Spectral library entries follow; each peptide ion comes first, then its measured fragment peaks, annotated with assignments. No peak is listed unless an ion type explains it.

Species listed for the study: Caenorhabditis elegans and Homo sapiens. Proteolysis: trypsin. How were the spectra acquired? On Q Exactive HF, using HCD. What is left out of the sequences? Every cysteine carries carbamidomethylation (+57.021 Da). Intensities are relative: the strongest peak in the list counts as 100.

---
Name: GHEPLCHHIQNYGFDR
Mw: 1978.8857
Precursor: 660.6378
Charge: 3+
mz_values: [136.076,167.093,175.119,183.149,195.088,211.144,267.108,306.119,324.129,371.175,494.235,575.273,645.292,657.299,723.821,771.337,828.891,831.367,882.378,884.410,899.405,1012.481,1149.545,1286.604]
intensity_values: [12,26,49,9,100,8,6,11,36,7,8,11,9,6,10,8,33,7,7,13,26,26,23,6]
annotation: ["immonium Y","a2","y1","internal PL-CO","b2","internal PL","internal HE","b3-H2O","b3","internal PLC","y4","y9^2","internal PLCHH","y5","y11^2","y6","y13^2","b7","y7-NH3","y14-H2O^2","y7","y8","y9","y10"]
Assignment confidence: 99%

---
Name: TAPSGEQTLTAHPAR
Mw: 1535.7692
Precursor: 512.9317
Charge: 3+
mz_values: [110.072,145.097,155.081,158.092,173.092,175.120,240.638,343.208,371.155,455.568,480.266,489.265,499.215,551.308,590.810,634.325,652.355,765.450,866.489,994.535]
intensity_values: [68,100,15,14,39,56,16,94,20,34,37,14,13,29,13,30,60,30,27,13]
annotation: ["immonium H","a2","b2-H2O","y1-NH3","b2","y1","y4^2","y3","internal PSGE","y13^3","y4","y9-NH3^2","internal PSGEQ","y5","y11^2","y12^2","y6","y7","y8","y9"]
Assignment confidence: 99%